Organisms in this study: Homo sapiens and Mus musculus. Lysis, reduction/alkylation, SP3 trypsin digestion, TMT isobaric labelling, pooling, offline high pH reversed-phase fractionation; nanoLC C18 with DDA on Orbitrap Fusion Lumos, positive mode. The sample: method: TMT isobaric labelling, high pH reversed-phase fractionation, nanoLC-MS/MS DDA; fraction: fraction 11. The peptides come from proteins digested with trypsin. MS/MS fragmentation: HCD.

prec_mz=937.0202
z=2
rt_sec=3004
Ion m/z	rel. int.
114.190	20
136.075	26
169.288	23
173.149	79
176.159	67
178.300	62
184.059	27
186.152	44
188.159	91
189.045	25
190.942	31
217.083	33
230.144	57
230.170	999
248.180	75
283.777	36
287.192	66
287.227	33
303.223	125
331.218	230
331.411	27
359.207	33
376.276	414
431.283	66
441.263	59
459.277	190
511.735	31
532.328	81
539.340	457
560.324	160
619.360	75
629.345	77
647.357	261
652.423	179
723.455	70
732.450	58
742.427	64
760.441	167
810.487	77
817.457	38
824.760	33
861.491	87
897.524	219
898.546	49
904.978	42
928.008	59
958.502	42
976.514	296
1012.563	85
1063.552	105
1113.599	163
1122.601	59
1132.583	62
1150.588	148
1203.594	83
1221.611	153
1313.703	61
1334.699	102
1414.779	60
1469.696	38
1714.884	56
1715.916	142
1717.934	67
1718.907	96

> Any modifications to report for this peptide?
Yep: a TMT 6/10/11-plex tag on the N-terminus and a TMT 6/10/11-plex tag on K13.

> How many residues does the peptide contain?
The peptide is 13 residues long.

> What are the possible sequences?
(tmt)-TQTSITDSSAIYK(tmt)
Confidence: 99%
Could also be: none

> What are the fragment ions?
136.08 imm. Y
217.08 TD internal
230.17 cleaved tag
303.22 a1
331.22 b1
376.28 y1
431.28 a2
441.26 b2-H2O
459.28 b2
532.33 a3
539.34 y2
560.32 b3
619.36 a4
629.35 b4-H2O
647.36 b4
652.42 y3
723.46 y4
732.45 a5
742.43 b5-H2O
760.44 b5
810.49 y5
861.49 b6
897.52 y6
928.01 precursor-H2O^2+
958.50 b7-H2O
976.51 b7
1063.55 b8
1113.60 y8
1150.59 b9
1221.61 b10
1334.70 b11

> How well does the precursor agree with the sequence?
Calc. m/z 937.0196, error +0.7 ppm.

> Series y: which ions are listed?
y1, y2, y3, y4, y5, y6 and y8.

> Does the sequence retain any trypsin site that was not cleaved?
None.

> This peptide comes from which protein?
Signal recognition particle receptor subunit beta (Srprb, P47758, Mus musculus), residues 90 to 102.